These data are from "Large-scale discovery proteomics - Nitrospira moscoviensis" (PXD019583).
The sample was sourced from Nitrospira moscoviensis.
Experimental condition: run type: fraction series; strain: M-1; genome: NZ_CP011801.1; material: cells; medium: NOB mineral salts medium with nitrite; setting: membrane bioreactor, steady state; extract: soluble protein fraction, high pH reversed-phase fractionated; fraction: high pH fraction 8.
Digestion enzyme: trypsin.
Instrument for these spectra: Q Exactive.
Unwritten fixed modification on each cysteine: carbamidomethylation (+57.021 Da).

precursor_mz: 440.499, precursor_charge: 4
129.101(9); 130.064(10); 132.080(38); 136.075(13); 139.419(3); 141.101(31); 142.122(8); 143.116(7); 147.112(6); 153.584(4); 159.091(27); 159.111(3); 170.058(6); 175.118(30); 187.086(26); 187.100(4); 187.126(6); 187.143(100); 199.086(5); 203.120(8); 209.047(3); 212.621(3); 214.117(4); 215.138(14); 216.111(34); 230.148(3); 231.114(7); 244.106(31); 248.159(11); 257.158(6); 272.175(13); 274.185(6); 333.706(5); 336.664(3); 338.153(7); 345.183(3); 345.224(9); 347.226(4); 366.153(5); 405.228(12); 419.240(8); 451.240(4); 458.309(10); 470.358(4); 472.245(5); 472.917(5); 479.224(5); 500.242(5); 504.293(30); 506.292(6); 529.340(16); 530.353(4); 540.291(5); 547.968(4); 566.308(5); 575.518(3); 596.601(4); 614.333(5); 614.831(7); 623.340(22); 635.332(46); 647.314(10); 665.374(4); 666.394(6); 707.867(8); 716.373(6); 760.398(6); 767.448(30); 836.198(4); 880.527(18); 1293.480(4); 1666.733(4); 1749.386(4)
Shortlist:
1. TILWGGNHLTHALAVR (confident, 99%)
Explained intensity: 39%; Measured neutral mass: 1757.967 Da
Ion assignments:
175.118,y(1)
274.185,y(2)
345.224,y(3)
458.309,y(4)
529.340,y(5)
666.394,y(6)
333.706,y(6)++
767.448,y(7)
880.527,y(8)
566.308,y(10)++
623.340,y(12)++
716.373,y(13)++
215.138,b(2)
257.158,y(2)-NH3
614.333,y(12)-H2O++
614.831,y(12)-NH3++
707.867,y(13)-NH3++
187.143,a(2)
159.091,imm W